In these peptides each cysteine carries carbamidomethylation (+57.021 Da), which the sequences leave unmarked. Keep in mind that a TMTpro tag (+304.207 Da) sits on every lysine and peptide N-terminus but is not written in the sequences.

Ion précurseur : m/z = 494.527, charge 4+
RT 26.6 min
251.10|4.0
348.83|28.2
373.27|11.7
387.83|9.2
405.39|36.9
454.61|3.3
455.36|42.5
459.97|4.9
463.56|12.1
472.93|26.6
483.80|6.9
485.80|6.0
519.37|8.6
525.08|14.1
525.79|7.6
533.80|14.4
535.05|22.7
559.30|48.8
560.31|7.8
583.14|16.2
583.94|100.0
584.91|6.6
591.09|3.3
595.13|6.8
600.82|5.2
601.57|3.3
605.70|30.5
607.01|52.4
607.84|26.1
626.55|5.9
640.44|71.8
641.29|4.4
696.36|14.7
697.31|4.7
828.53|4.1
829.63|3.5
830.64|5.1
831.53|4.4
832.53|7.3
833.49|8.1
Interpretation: KGDQELHGEPTR (99%)
Theoretical neutral mass: 1974.0780 Da | Bond coverage: 6 of 11 | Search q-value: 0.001 | From protein: Cell adhesion molecule 3 (CADM3, Q8N126) | Neutral mass: 1974.079 Da
Peak labels: 348.83: y_6++ | 373.27: y_3 | 405.39: y_7++ | 455.36: b_3++ | 519.37: b_4++ | 533.80: y_9++ | 535.05: b_9+++ | 559.30: y_5 | 560.31: y_5 isotope | 583.94: b_5++ | 640.44: b_6++ | 696.36: y_6 | 697.31: y_6 isotope

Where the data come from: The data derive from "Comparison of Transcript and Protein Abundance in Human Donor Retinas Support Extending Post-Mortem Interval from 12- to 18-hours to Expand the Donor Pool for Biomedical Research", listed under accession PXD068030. The sample under study is from Homo sapiens. Conditions of this sample: material: retina (macular punch inferior to fovea); mixed in multiplex: post-mortem interval 12 h and 18 h, 7 donors; fraction: high pH fraction 22% acetonitrile. Digest: trypsin. The peptide ions were fragmented by CID; the mass spectrometer was Orbitrap Eclipse. Fragment masses are of low resolution, good to about 0.5 m/z.